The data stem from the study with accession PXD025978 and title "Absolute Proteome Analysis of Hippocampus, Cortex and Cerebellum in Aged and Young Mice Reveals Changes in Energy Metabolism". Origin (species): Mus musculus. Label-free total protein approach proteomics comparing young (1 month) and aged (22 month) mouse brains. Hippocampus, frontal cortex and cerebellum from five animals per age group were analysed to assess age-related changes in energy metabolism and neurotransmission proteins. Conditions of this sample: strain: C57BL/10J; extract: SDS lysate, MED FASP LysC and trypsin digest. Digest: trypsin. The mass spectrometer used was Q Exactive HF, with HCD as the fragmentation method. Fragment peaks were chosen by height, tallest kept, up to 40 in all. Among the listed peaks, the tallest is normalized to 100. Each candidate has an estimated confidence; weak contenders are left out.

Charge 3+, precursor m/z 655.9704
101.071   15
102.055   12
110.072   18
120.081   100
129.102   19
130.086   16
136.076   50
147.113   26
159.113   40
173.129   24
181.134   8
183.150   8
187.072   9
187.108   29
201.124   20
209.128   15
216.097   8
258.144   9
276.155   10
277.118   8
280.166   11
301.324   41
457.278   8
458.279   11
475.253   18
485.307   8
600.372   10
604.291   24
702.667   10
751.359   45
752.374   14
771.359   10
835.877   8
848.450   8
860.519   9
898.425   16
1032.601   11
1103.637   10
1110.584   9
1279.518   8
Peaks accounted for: y1 147.113, y2 276.155, y4 475.253, y5 604.291, y6 751.359, y7 898.425, y10 1279.518, b2 187.108, y1-H2O 129.102, y1-NH3 130.086, y2-H2O 258.144, a2 159.113, internal SQ 216.097, internal FE 277.118, imm(Q) 101.071, imm(E) 102.055, imm(F) 120.081, imm(Y) 136.076
Best candidate: SVVSQSVCDYFFEAQEK
Confidence: 99%
Modified residues: none | Formula: C87H128N20O30S | Error: +3.4 ppm | Bonds covered: 8 of 16 | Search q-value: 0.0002 | From protein: AP-3 complex subunit mu-1 (Ap3m1, Q9JKC8) | Location: 22-38 | Protein's organism: Mus musculus